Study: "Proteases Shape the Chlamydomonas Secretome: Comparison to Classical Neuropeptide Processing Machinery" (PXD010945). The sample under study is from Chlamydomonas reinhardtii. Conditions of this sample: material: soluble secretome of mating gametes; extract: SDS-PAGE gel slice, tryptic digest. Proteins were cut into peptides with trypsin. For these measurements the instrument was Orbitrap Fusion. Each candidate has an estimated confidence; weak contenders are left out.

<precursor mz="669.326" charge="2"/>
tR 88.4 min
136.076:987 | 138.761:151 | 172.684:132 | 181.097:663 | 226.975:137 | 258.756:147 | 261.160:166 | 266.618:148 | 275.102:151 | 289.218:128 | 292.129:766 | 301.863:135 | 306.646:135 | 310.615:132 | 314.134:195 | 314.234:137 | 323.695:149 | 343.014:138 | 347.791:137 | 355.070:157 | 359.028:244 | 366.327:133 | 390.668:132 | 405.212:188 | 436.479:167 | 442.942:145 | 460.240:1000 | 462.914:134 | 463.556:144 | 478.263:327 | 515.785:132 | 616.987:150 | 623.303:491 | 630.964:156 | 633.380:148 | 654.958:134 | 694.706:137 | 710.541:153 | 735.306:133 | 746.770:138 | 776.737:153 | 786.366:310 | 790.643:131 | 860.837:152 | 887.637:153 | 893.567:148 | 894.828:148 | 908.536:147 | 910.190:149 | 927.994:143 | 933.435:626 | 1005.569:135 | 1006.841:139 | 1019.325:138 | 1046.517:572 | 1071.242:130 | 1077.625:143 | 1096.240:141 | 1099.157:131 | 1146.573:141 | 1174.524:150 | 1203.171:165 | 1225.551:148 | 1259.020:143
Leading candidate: YQLFYYPESK
Confidence: 99%
PTMs: none | Calculated mass: 1336.6340 Da | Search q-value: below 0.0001 | Protein's organism: Chlamydomonas reinhardtii | Observed mass: 1336.637 Da | Order not fixed by the main ion series: Y1-Q2, P7-K10
Interpreted peaks:
136.076:987 [imm. Y] | 138.761:151 [?] | 172.684:132 [?] | 181.097:663 [?] | 226.975:137 [?] | 258.756:147 [?] | 261.160:166 [?] | 266.618:148 [?] | 275.102:151 [b2-NH3] | 289.218:128 [?] | 292.129:766 [b2] | 301.863:135 [?] | 306.646:135 [?] | 310.615:132 [?] | 314.134:195 [int(PES)] | 314.234:137 [?] | 323.695:149 [?] | 343.014:138 [?] | 347.791:137 [?] | 355.070:157 [?] | 359.028:244 [?] | 366.327:133 [?] | 390.668:132 [?] | 405.212:188 [b3] | 436.479:167 [?] | 442.942:145 [?] | 460.240:1000 [y4] | 462.914:134 [?] | 463.556:144 [?] | 478.263:327 [?] | 515.785:132 [?] | 616.987:150 [?] | 623.303:491 [y5] | 630.964:156 [?] | 633.380:148 [?] | 654.958:134 [?] | 694.706:137 [?] | 710.541:153 [?] | 735.306:133 [?] | 746.770:138 [?] | 776.737:153 [?] | 786.366:310 [y6] | 790.643:131 [?] | 860.837:152 [?] | 887.637:153 [?] | 893.567:148 [?] | 894.828:148 [?] | 908.536:147 [?] | 910.190:149 [?] | 927.994:143 [?] | 933.435:626 [y7] | 1005.569:135 [?] | 1006.841:139 [?] | 1019.325:138 [?] | 1046.517:572 [y8] | 1071.242:130 [?] | 1077.625:143 [?] | 1096.240:141 [?] | 1099.157:131 [?] | 1146.573:141 [?] | 1174.524:150 [?] | 1203.171:165 [?] | 1225.551:148 [?] | 1259.020:143 [?]